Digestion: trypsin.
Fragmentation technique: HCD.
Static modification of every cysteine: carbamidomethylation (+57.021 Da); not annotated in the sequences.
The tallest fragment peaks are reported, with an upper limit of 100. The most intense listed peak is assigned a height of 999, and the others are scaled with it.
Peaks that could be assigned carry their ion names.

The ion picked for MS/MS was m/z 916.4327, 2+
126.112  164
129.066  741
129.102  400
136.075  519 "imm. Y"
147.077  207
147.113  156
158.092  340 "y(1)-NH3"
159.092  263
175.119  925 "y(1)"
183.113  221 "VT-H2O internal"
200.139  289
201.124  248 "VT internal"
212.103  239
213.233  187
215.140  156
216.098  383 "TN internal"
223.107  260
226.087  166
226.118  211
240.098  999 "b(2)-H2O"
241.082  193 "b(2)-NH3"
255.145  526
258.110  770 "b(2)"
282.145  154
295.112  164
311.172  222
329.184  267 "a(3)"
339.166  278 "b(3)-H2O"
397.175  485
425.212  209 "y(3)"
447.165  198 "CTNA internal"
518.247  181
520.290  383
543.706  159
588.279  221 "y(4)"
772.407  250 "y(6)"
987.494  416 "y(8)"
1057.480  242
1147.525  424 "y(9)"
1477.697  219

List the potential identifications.
EQVTNLCTNALYSYR [99%]

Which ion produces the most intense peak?
The peak at m/z 240.098 is b(2)-H2O: the first 2 residues (EQ), charge 1+ after loss of water.

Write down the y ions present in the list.
y1, y3, y4, y6, y8 and y9.